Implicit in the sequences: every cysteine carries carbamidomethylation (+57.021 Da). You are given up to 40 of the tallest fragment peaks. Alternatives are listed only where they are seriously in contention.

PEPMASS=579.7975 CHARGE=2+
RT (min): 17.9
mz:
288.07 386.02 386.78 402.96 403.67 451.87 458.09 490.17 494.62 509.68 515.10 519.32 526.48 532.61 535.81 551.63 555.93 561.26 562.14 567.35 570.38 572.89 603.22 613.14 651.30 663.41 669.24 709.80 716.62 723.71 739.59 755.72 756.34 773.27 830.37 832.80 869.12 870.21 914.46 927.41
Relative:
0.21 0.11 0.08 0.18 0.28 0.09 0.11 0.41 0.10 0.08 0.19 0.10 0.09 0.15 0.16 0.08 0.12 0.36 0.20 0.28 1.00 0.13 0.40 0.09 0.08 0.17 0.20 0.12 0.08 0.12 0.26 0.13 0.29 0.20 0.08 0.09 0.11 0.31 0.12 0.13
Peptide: AGEQGLLSNGGR (99%)
Modified residues: none
Elemental formula: C46H79N17O18
Bond coverage: 6 of 11
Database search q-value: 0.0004
Protein: Phosphoribosylamine--glycine ligase (purD, A0A2T5IIJ8)
Position in protein: 367-378
Precursor neutral mass: 1157.580 Da
Fragment ions: b4 = 386.02; y4 = 402.96; y5 = 490.17; precursor-H2O 2+ = 570.38; y6 = 603.22; b7-H2O = 651.30; b7 = 669.24; b8 = 756.34; y8 = 773.27; b9 = 870.21; b10 = 927.41

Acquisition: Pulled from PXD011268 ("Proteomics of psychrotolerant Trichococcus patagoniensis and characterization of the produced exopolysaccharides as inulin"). Organism(s): Trichococcus patagoniensis. Sample conditions: strain: DSM 18806T; material: cells; treatment: growth at 30 °C; extract: French press lysate, in-gel tryptic digest; fraction: gel slice b. The digest was prepared with trypsin. Fragmentation was carried out by CID, with LTQ Orbitrap as the instrument. Fragments were measured at unit resolution, so match them within 0.5 m/z.